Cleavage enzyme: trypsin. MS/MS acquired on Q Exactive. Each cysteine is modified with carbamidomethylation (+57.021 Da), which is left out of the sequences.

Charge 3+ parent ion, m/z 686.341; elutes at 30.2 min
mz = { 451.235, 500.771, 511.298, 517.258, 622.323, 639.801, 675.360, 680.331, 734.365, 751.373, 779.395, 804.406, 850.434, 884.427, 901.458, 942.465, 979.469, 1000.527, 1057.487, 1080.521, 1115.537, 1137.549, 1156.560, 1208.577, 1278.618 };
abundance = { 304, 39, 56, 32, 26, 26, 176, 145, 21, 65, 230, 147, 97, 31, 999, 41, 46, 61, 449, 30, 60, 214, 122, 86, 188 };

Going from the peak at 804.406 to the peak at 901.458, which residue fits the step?
Difference 97.052, in line with proline (P) (residue mass 97.053).

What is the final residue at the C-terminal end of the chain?
That is arginine (R).

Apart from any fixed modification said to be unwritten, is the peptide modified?
Modifications to report: none.

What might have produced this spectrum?
KTSAEYVYDVPEGWKER
Probability correct: 0.99

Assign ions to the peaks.
y7++: 451.24
y8++: 500.77
b5: 517.26
y5: 675.36
b6: 680.33
b7: 779.40
y6: 804.41
y7-NH3: 884.43
y7: 901.46
b8: 942.47
y8: 1000.53
b9: 1057.49
y9: 1115.54
b10: 1156.56
y10: 1278.62

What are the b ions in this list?
b5, b6, b7, b8, b9 and b10.

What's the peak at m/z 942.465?
m/z 942.465 corresponds to b8, i.e. the first 8 residues (KTSAEYVY), charge 1+.

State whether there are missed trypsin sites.
Number missed: 2, directly after K1 and K15.